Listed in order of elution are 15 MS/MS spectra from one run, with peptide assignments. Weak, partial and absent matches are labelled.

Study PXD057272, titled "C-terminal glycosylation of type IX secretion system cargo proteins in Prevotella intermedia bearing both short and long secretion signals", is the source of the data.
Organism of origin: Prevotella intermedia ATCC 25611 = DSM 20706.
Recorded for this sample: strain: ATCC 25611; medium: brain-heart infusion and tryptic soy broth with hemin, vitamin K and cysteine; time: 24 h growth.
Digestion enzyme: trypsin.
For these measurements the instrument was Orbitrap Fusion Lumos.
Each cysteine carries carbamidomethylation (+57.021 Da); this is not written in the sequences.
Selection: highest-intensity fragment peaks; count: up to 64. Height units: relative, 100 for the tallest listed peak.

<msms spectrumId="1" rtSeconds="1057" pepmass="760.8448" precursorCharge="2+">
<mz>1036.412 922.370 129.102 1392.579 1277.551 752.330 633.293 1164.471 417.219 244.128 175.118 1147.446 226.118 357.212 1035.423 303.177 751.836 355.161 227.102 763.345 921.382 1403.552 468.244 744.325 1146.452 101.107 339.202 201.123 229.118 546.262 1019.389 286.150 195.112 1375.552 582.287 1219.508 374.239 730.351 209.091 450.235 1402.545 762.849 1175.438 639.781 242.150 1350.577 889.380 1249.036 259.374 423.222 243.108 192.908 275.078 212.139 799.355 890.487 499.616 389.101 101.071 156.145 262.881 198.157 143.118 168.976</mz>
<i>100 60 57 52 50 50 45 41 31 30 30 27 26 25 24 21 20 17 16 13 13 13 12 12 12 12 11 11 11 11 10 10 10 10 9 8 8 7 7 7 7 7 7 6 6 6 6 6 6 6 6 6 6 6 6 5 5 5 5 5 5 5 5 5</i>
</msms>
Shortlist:
  KDLQNCQ[Deamidated]SENQR: 0.60
  KDLQN[Deamidated]CQSENQR: 0.35
The peaks do not settle the modification site.
Measured neutral mass: 1519.675 Da
Fragment assignments, taking the likeliest candidate: y1 (175.118), y2 (303.177), y3 (417.219), y4 (546.262), y5 (633.293), y7 (922.370), y8 (1036.412), y9 (1164.471), y10 (1277.551), y11 (1392.579), b2 (244.128), b3 (357.212), y2-NH3 (286.150), y6-H2O (744.325), y8-NH3 (1019.389), y9-H2O (1146.452), y9-NH3 (1147.446), y11-NH3 (1375.552), b2-H2O (226.118), b2-NH3 (227.102), b3-H2O (339.202), b4-NH3 (468.244), b5-NH3 (582.287), a1 (101.107), precursor-H2O++ (751.836), precursor-NH3++ (752.330), int DL-CO (201.123), int DL (229.118), int LQ (242.150), int QN (243.108), int NC (275.078), immonium Q (101.071)

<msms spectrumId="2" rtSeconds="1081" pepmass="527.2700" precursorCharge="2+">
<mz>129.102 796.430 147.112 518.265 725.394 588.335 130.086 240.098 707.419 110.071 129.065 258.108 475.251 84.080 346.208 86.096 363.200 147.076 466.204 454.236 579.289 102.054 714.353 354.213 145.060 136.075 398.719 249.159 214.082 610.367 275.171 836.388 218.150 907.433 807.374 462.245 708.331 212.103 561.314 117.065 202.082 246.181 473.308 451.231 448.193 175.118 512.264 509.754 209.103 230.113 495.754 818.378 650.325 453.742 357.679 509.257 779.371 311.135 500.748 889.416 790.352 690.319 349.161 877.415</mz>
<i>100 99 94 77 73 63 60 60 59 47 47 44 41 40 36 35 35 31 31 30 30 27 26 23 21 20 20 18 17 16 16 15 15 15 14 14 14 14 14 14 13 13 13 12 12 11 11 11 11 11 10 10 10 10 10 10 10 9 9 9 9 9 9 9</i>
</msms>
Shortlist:
  [Acetyl]-SQAHIEAGAK: 0.80
  none of these: 0.20
Measured neutral mass: 1052.525 Da
Fragment assignments: y1 (147.112), y2 (218.150), y3 (275.171), y4 (346.208), y5 (475.251), y6 (588.335), y7 (725.394), y7++ (363.200), y8 (796.430), y8++ (398.719), b2 (258.108), b4 (466.204), b5 (579.289), b6 (708.331), b7 (779.371), b8 (836.388), b9 (907.433), y1-H2O (129.102), y1-NH3 (130.086), y9-H2O++ (453.742), y9-NH3++ (454.236), b2-H2O (240.098), b3-H2O (311.135), b4-H2O (448.193), b6-H2O (690.319), b8-H2O (818.378), b9-H2O (889.416), a1 (102.054), a2 (230.113), precursor-H2O++ (518.265), int AG (129.065), int AH (209.103), int AHIE (451.231), immonium K-NH3 (84.080), immonium L/I (86.096), immonium H (110.071)

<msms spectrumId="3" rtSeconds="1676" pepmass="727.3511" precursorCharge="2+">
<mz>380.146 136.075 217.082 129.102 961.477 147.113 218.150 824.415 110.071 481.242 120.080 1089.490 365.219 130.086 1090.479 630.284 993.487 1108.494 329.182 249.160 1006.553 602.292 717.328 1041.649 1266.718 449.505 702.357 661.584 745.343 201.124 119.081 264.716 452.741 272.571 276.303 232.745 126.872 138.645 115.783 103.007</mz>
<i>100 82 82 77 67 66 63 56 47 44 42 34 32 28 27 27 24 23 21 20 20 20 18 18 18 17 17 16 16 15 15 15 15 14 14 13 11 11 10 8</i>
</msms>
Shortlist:
  SEYIHSTGE[Methyl]AFAK: 0.85
  none of these: 0.15
Elemental formula: C65H96N16O22
Precursor error: -0.6 ppm
Bond coverage: 8 of 12
Measured neutral mass: 1452.688 Da
Fragment assignments: y1 (147.113), y2 (218.150), y3 (365.219), y8 (824.415), y9 (961.477), y9++ (481.242), b2 (217.082), b3 (380.146), b5 (630.284), b6 (717.328), b10 (1089.490), y1-H2O (129.102), y1-NH3 (130.086), y2-NH3 (201.124), a5 (602.292), immonium H (110.071), immonium F (120.080), immonium Y (136.075)

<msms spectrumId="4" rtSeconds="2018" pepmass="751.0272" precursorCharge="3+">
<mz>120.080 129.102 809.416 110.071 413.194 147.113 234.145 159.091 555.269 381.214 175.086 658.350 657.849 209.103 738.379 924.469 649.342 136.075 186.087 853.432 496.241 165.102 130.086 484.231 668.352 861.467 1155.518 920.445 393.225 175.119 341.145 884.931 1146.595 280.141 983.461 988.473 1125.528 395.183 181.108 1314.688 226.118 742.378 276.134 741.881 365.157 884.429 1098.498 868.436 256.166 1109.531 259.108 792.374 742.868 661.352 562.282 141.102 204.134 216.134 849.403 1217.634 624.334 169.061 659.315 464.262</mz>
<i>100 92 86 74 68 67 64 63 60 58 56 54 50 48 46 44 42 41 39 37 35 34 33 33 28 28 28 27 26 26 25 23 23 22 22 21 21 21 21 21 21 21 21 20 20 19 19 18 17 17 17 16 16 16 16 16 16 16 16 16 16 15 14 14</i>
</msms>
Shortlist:
  FQHAALAGGAW[Dioxidation]NWANKDFSK: 0.80
  FQHAALAGGAWNW[Dioxidation]ANKDFSK: 0.05
The peaks do not settle the modification site.
Measured neutral mass: 2250.060 Da
Fragment assignments, taking the likeliest candidate: y1 (147.113), y2 (234.145), y3 (381.214), y4 (496.241), y5 (624.334), y6 (738.379), y7 (809.416), y9 (1109.531), y16++ (884.429), y18++ (988.473), y18+++ (659.315), b2 (276.134), b3 (413.194), b4 (484.231), b5 (555.269), b6 (668.352), b9 (853.432), b10 (924.469), y1-H2O (129.102), y1-NH3 (130.086), y2-H2O (216.134), b2-NH3 (259.108), b3-H2O (395.183), int HA-CO (181.108), int AN (186.087), int HA (209.103), int AAL (256.166), int HAA (280.141), int HAAL (393.225), immonium H (110.071), immonium F (120.080), immonium W (159.091), y16++ isotope (884.931)

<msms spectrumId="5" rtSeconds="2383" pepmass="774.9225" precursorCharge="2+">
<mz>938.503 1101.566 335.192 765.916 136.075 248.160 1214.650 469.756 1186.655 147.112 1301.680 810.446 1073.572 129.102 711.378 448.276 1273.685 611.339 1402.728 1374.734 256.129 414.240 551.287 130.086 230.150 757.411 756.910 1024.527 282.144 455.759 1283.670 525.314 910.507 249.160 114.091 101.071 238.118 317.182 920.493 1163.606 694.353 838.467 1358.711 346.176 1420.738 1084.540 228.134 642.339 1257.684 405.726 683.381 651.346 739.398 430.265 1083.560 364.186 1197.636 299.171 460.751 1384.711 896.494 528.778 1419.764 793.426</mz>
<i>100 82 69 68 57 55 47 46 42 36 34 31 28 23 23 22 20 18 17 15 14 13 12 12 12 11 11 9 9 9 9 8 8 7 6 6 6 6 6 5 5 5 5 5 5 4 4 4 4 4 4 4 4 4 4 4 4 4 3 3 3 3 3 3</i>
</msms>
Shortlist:
  [Acetyl]-VNLRGEVQYLSTK: 0.75
  none of these: 0.25
Measured neutral mass: 1547.830 Da
Fragment assignments: y1 (147.112), y2 (248.160), y3 (335.192), y4 (448.276), y5 (611.339), y6 (739.398), y7 (838.467), y9 (1024.527), b2 (256.129), b4 (525.314), b6 (711.378), b7 (810.446), b7++ (405.726), b8 (938.503), b8++ (469.756), b9 (1101.566), b9++ (551.287), b10 (1214.650), b11 (1301.680), b11++ (651.346), b12 (1402.728), y1-H2O (129.102), y1-NH3 (130.086), y2-H2O (230.150), y3-H2O (317.182), y4-H2O (430.265), y10-NH3 (1163.606), b2-H2O (238.118), b6-NH3 (694.353), b7-NH3 (793.426), b8-H2O (920.493), b8-H2O++ (460.751), b9-H2O (1083.560), b9-NH3 (1084.540), b11-H2O (1283.670), b11-H2O++ (642.339), b12-H2O (1384.711), a1 (114.091), a2 (228.134), a6 (683.381), a8 (910.507), a9 (1073.572), a10 (1186.655), a11 (1273.685), a12 (1374.734), precursor-H2O++ (765.916), int YLS-H2O (346.176), int YLS (364.186), immonium Q (101.071), immonium Y (136.075)

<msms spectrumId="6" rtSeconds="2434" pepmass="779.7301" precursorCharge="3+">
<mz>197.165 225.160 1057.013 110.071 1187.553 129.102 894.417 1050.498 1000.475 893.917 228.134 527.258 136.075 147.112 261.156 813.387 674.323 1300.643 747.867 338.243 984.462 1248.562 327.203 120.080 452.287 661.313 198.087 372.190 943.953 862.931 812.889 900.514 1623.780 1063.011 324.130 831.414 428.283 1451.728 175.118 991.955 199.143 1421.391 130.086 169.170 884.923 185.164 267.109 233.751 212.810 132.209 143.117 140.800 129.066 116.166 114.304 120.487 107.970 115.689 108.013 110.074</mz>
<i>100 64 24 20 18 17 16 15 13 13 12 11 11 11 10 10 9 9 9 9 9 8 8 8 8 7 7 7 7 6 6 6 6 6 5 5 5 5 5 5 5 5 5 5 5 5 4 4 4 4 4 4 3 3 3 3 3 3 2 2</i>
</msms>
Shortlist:
  [Delta:H(2)C(2)]-VVINVYEGHLHGYGVFHENK: 0.80
  none of these: 0.20
Measured neutral mass: 2336.168 Da
Fragment assignments: y1 (147.112), y2 (261.156), y4 (527.258), y5 (674.323), y9 (1050.498), y10 (1187.553), y11 (1300.643), y13++ (747.867), y14 (1623.780), y15++ (893.917), y17++ (1000.475), y18++ (1057.013), b2 (225.160), b3 (338.243), b4 (452.287), y1-H2O (129.102), y1-NH3 (130.086), y3-H2O (372.190), y7-NH3 (813.387), y15-H2O++ (884.923), y17-NH3++ (991.955), a2 (197.165), int IN (228.134), int HE (267.109), int EGH (324.130), int VIN (327.203), immonium H (110.071), immonium F (120.080), immonium Y (136.075), y15++ isotope (894.417)

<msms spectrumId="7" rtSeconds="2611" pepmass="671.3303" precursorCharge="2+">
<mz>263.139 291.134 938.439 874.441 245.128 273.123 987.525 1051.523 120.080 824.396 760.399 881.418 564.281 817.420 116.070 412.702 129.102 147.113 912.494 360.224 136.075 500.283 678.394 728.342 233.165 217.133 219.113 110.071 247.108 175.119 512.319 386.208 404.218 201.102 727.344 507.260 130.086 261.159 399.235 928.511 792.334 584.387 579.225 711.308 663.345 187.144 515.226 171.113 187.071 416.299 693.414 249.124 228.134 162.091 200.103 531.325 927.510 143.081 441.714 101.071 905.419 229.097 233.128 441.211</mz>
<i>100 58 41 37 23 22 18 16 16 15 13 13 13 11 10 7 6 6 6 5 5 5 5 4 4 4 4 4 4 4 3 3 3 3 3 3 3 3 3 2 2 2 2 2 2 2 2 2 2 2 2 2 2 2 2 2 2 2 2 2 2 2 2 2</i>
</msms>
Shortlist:
  [Acetyl]-TFLGGPYGM[Oxidation]NVK: 0.80
  none of these: 0.20
Measured neutral mass: 1340.646 Da
Fragment assignments: y1 (147.113), y3 (360.224), y4 (507.260), y5 (564.281), y6 (727.344), y7 (824.396), y7++ (412.702), y8 (881.418), y8++ (441.211), y9 (938.439), y10 (1051.523), b2 (291.134), b3 (404.218), y1-H2O (129.102), y1-NH3 (130.086), y5-CH4SO (500.283), y6-CH4SO (663.345), y7-CH4SO (760.399), y8-CH4SO (817.420), y9-CH4SO (874.441), y10-CH4SO (987.525), b2-H2O (273.123), b3-H2O (386.208), a1 (116.070), a2 (263.139), int LG (171.113), int LGG (228.134), int FL-CO (233.165), int FL (261.159), int PYGM[Oxidation]N (579.225), immonium F (120.080), immonium Y (136.075), y8++ isotope (441.714)

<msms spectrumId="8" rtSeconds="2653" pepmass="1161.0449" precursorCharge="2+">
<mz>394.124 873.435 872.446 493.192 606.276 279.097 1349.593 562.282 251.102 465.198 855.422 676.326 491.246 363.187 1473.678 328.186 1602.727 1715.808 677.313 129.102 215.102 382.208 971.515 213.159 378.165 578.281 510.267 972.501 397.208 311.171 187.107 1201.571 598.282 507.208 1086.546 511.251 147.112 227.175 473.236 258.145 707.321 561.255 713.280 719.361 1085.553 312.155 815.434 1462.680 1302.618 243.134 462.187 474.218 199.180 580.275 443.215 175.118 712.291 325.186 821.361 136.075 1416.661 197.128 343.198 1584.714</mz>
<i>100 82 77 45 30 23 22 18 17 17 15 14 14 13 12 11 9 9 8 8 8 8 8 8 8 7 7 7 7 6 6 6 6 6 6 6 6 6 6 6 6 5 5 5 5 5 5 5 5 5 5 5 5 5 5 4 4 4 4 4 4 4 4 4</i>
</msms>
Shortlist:
  DYDVLIEGNTDN[Deamidated]VPVNAQSEK: 0.80
  DYDVLIEGNTDNVPVN[Deamidated]AQSEK: 0.10
The peaks do not settle the modification site.
Measured neutral mass: 2320.075 Da
Fragment assignments, taking the likeliest candidate: y1 (147.112), y3 (363.187), y4 (491.246), y5 (562.282), y6 (676.326), y8 (872.446), y9 (971.515), y10 (1086.546), y11 (1201.571), y12 (1302.618), y13 (1416.661), y14 (1473.678), y15 (1602.727), y16 (1715.808), b2 (279.097), b3 (394.124), b4 (493.192), b5 (606.276), b6 (719.361), y1-H2O (129.102), y2-H2O (258.145), y4-H2O (473.236), y4-NH3 (474.218), y8-NH3 (855.422), y15-H2O (1584.714), a2 (251.102), a4 (465.198), a5 (578.281), int DV-CO (187.107), int VP (197.128), int LI-CO (199.180), int VL (213.159), int DV (215.102), int LI (227.175), int IE (243.134), int PVN (311.171), int N[Deamidated]VP (312.155), int DVL (328.186), int YDV (378.165), int PVNA (382.208), int PVNAQ (510.267), immonium Y (136.075)

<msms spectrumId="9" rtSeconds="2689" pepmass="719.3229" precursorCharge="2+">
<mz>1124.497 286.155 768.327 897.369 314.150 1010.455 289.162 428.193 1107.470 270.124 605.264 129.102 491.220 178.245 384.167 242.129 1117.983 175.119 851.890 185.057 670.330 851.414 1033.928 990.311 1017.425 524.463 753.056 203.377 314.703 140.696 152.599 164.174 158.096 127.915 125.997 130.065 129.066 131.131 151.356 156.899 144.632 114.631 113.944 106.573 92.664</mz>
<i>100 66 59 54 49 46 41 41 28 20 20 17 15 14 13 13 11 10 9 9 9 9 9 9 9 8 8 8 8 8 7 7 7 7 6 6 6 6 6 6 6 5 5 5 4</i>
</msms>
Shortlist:
  [Delta:H(2)C(2)]-TWNLEYNSDNR: 0.75
  none of these: 0.25
Measured neutral mass: 1436.631 Da
Fragment assignments: y1 (175.119), y2 (289.162), y4 (491.220), y5 (605.264), y6 (768.327), y7 (897.369), y8 (1010.455), y9 (1124.497), b2 (314.150), b3 (428.193), y9-NH3 (1107.470), b8-NH3 (1017.425), a2 (286.155)

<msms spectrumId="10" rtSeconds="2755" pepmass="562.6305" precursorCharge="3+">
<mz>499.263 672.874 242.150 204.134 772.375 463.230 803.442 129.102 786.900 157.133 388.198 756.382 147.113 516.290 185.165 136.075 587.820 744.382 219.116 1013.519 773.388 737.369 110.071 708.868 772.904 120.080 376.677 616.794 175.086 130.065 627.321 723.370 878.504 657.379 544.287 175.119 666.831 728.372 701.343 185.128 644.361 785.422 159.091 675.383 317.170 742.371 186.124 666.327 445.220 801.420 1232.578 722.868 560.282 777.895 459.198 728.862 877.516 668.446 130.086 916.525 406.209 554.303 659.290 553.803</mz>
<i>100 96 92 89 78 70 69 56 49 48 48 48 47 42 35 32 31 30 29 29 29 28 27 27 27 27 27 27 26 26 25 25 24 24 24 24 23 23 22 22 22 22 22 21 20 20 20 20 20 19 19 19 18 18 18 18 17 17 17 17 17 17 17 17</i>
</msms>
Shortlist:
  INRDWAIGAIEGWGK: 0.40
  none of these: 0.60
Measured neutral mass: 1684.870 Da
Fragment assignments: y1 (147.113), y2 (204.134), y14++ (786.900), b4 (499.263), b6 (756.382), y1-H2O (129.102), y1-NH3 (130.086), y2-H2O (186.124), y14-H2O++ (777.895), immonium W (159.091)

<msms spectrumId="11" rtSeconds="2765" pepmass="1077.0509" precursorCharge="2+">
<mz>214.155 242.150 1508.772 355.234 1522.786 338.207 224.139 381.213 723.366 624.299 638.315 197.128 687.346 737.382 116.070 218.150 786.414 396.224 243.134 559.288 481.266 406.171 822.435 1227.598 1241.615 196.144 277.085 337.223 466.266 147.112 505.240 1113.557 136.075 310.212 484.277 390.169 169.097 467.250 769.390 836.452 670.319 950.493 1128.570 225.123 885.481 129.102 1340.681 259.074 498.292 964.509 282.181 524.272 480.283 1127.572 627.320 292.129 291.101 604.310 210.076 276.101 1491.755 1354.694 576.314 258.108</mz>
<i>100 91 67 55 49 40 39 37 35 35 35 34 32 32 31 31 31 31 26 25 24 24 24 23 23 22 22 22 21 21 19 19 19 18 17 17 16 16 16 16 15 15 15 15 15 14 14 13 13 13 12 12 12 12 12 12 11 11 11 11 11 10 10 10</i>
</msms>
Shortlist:
  QLIE[Methyl]M[Oxidation]PALNYQVVNEYAK: 0.85
  none of these: 0.15
Elemental formula: C97H153N23O30S
Precursor error: -0.1 ppm
Bond coverage: 14 of 17
Measured neutral mass: 2152.087 Da
Fragment assignments: y1 (147.112), y2 (218.150), y3 (381.213), y5 (624.299), y6 (723.366), y7 (822.435), y8 (950.493), y9 (1113.557), y10 (1227.598), y11 (1340.681), y13 (1508.772), b2 (242.150), b3 (355.234), b4 (498.292), y1-H2O (129.102), y13-NH3 (1491.755), b2-H2O (224.139), b2-NH3 (225.123), b3-H2O (337.223), b3-NH3 (338.207), b4-H2O (480.283), b4-NH3 (481.266), b5-H2O (627.320), a2 (214.155), int PA (169.097), int PAL (282.181), int E[Methyl]M[Oxidation] (291.101), int YQ (292.129), int PALN (396.224), int NYQ (406.171), int NYQV (505.240), int PALNY (559.288), int PALNYQ (687.346), immonium Y (136.075)

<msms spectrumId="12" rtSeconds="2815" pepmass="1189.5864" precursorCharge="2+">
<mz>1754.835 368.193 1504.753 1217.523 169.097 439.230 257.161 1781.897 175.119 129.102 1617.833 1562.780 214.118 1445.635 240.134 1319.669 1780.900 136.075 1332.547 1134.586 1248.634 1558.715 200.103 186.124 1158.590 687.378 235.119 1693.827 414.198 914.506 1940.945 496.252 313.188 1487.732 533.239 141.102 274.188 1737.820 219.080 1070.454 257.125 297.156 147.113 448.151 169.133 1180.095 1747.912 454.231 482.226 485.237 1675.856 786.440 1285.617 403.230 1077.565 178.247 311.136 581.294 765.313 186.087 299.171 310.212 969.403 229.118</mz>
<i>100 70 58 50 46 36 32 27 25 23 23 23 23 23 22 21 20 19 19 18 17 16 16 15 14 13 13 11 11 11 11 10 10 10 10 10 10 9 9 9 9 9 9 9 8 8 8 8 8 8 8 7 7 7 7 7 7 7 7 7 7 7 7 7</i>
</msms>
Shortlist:
  [Delta:H(2)C(2)]-AAAQAGKPVLLDFTGFGCVNCR: 0.90
Precursor error: -3.7 ppm
Bond coverage: 14 of 21
Measured neutral mass: 2377.158 Da
Fragment assignments: y1 (175.119), y6 (765.313), y8 (969.403), y9 (1070.454), y10 (1217.523), y11 (1332.547), y12 (1445.635), y13 (1558.715), y15 (1754.835), b2 (169.097), b3 (240.134), b4 (368.193), b5 (439.230), b6 (496.252), y15-NH3 (1737.820), a2 (141.102), int GK (186.124), int AQ (200.103), int VN (214.118), int LD (229.118), int QAG (257.125), int AGK (257.161), int PVL (310.212)

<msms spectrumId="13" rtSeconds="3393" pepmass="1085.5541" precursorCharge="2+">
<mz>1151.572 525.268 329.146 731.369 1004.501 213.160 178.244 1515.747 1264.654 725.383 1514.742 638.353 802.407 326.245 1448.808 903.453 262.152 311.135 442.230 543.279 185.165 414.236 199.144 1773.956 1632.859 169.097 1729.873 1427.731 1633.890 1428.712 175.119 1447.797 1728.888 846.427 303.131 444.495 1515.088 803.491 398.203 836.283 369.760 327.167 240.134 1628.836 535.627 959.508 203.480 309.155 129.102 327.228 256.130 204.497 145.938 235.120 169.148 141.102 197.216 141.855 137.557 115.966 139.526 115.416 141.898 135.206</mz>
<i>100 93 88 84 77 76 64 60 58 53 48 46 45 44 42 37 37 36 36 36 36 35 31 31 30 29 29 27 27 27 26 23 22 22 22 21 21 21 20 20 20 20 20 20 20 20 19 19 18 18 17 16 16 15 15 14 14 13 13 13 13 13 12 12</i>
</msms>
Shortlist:
  [Delta:H(2)C(2)]-TSNITLSYLFTTAPAATESR: 0.90
Precursor error: -0.8 ppm
Bond coverage: 12 of 19
Measured neutral mass: 2169.094 Da
Fragment assignments: y1 (175.119), y2 (262.152), y7 (731.369), y8 (802.407), y9 (903.453), y10 (1004.501), y11 (1151.572), y12 (1264.654), y14 (1514.742), y16 (1728.888), b3 (329.146), b4 (442.230), b5 (543.279), b3-H2O (311.135), b5-H2O (525.268), b6-H2O (638.353), b7-H2O (725.383), a4 (414.236), int AP-CO (141.102), int AP (169.097), int APA (240.134), y14 isotope (1515.747)

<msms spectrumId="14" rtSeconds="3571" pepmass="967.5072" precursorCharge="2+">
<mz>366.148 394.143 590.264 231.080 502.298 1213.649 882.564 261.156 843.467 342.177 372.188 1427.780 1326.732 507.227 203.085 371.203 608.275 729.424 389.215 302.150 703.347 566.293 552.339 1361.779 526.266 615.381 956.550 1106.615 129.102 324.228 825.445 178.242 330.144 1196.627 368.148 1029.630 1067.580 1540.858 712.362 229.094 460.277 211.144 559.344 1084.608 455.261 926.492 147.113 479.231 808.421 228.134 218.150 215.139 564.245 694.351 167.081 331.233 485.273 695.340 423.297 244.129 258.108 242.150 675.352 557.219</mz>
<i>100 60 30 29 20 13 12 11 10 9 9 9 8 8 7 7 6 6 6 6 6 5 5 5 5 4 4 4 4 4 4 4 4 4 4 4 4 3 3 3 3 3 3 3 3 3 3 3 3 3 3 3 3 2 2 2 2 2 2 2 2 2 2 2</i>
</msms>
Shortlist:
  [Acetyl]-MGYLTIEQINNILQNK: 0.85
  none of these: 0.15
Elemental formula: C85H140N22O27S
Precursor error: +1.0 ppm
Bond coverage: 14 of 15
Measured neutral mass: 1933.000 Da
Fragment assignments: y1 (147.113), y2 (261.156), y3 (389.215), y4 (502.298), y5 (615.381), y6 (729.424), y7 (843.467), y8 (956.550), y9 (1084.608), y10 (1213.649), y11 (1326.732), y12 (1427.780), y13 (1540.858), b2 (231.080), b3 (394.143), b4 (507.227), b5 (608.275), y1-H2O (129.102), y2-NH3 (244.129), y3-H2O (371.203), y3-NH3 (372.188), y4-NH3 (485.273), y9-NH3 (1067.580), y10-NH3 (1196.627), b5-H2O (590.264), b6-H2O (703.347), a2 (203.085), a3 (366.148), a4 (479.231), int LT (215.139), int IN (228.134), int NN (229.094), int QI (242.150), int EQ (258.108), int INN (342.177), int INNI (455.261)

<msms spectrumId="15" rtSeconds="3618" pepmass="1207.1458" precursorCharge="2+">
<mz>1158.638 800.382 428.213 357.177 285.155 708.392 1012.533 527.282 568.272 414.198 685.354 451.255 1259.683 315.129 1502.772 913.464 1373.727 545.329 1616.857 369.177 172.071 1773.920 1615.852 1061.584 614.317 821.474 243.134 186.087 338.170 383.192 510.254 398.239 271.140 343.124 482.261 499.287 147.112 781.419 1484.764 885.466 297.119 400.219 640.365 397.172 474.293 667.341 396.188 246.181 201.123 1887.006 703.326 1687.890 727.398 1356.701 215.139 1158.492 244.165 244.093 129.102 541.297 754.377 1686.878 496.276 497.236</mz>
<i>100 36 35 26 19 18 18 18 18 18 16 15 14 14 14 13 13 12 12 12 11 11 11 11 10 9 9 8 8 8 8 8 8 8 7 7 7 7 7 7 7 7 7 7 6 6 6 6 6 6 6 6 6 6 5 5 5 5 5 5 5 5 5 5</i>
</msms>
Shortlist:
  IENAVLSALENTPPE[Methyl]LYADIVK: 0.90
Elemental formula: C109H177N25O36
Precursor error: -0.7 ppm
Bond coverage: 18 of 21
Measured neutral mass: 2412.277 Da
Fragment assignments: y1 (147.112), y2 (246.181), y4 (474.293), y5 (545.329), y6 (708.392), y7 (821.474), y9 (1061.584), y10 (1158.638), y11 (1259.683), y12 (1373.727), y13 (1502.772), y14 (1615.852), y15 (1686.878), y16 (1773.920), y17 (1887.006), b2 (243.134), b3 (357.177), b4 (428.213), b5 (527.282), b6 (640.365), b7 (727.398), y1-H2O (129.102), y12-NH3 (1356.701), y13-H2O (1484.764), b5-NH3 (510.254), b16-H2O (1687.890), a2 (215.139), a4 (400.219), a5 (499.287), int NA (186.087), int LS (201.123), int EN (244.093), int NAV (285.155), int ENA-H2O (297.119), int ENA (315.129), int PPE[Methyl] (338.170), int NAVL (398.239), int ENAV (414.198), int PPE[Methyl]L (451.255), int PPE[Methyl]LY (614.317), int PPE[Methyl]LYA (685.354), int PE[Methyl]LYAD (703.326), y14 isotope (1616.857)